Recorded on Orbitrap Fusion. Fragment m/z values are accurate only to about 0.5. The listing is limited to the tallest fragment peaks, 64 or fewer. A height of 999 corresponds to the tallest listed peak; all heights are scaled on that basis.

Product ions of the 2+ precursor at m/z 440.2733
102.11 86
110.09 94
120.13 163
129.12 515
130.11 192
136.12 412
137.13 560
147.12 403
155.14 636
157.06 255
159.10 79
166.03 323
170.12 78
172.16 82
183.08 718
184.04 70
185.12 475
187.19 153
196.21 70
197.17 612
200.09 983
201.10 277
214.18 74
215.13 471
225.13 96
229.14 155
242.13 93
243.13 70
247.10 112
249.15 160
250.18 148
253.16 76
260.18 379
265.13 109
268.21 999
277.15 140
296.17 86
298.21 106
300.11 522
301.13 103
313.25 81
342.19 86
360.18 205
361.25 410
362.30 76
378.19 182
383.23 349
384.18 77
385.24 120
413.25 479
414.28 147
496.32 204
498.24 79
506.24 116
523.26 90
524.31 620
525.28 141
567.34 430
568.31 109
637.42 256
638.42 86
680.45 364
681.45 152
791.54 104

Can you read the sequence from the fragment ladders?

The precursor is at m/z 440.2733, its charge is 2+, and its neutral mass is 878.532 Da.

Beginning at water plus a proton (19.018), read the y ions from the C-terminus:
y? 155.14: +136.12 = a gap of unknown composition
y? 268.21: +113.07 = L/I
y? 383.23: +115.02 = D
y? 496.32: +113.09 = L/I
y? 567.34: +71.02 = A
y? 680.45: +113.11 = L/I
Gap between the last y ion and the whole peptide (MH+): 199.09 = a gap that fits A + K/Q (order open)

b fragments, read from the N-terminus, starting with one proton (1.007):
b2 200.09: +199.08 = a gap that fits A + K/Q (order open)
b3 313.25: +113.16 = L/I
b4 384.18: +70.93 = A

From these steps alone: [199.08 Da]LALDL[136.12 Da]. Read L as L or I.

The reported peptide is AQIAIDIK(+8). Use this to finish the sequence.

AQ weighs 199.096, for the gap of 199.08.
K(+8) weighs 136.109, for the gap of 136.12.
The peptide's calculated mass is 878.532 Da.

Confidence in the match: 0.99
Marked peaks: [(155.14, "y_1"), (268.21, "y_2"), (383.23, "y_3"), (496.32, "y_4"), (567.34, "y_5"), (680.45, "y_6"), (200.09, "b_2"), (313.25, "b_3"), (384.18, "b_4"), (137.13, "y_1-H2O"), (183.08, "b_2-NH3"), (296.17, "b_3-NH3"), (172.16, "a_2"), (568.31, "y_5 isotope"), (681.45, "y_6 isotope")]